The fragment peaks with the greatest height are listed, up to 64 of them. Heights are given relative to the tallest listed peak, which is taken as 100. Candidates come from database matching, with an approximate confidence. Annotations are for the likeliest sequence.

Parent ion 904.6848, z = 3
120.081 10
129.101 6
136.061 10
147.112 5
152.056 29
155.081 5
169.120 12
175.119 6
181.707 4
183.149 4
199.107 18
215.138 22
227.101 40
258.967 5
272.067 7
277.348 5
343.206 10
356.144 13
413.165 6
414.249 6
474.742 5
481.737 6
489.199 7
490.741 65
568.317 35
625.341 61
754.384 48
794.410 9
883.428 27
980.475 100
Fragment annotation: {"y(1)": 175.119, "y(3)": 343.206, "y(4)": 414.249, "y(6)": 568.317, "y(7)": 625.341, "y(8)": 754.384, "y(9)": 883.428, "y(10)": 980.475, "y(10)(2+)": 490.741, "y(10)-H2O(2+)": 481.737, "GP internal": 155.081, "PE-CO internal": 199.107, "PE internal": 227.101, "PEE internal": 356.144, "PEEG internal": 413.165, "PEFD internal": 489.199, "imm F": 120.081}
Proposed peptide: LFPEFDDS[Phospho]DY[Phospho]DEVPEEGPGAPAR [probable, 90%]
Modifications: phosphorylation on S8 and phosphorylation on Y10; Chemical formula: C113H160N26O48P2; Mass error: -1.0 ppm; Bond coverage: 8 of 22; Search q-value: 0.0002; Source protein: Arf-GAP with Rho-GAP domain, ANK repeat and PH domain-containing protein 1 (ARAP1, Q96P48); Taxon: Homo sapiens

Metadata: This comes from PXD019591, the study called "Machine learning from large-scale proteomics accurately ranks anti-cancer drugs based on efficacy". The sample was prepared from Homo sapiens. Sample conditions: material: cancer cell line. Digestion: trypsin. The instrument was Q Exactive Plus.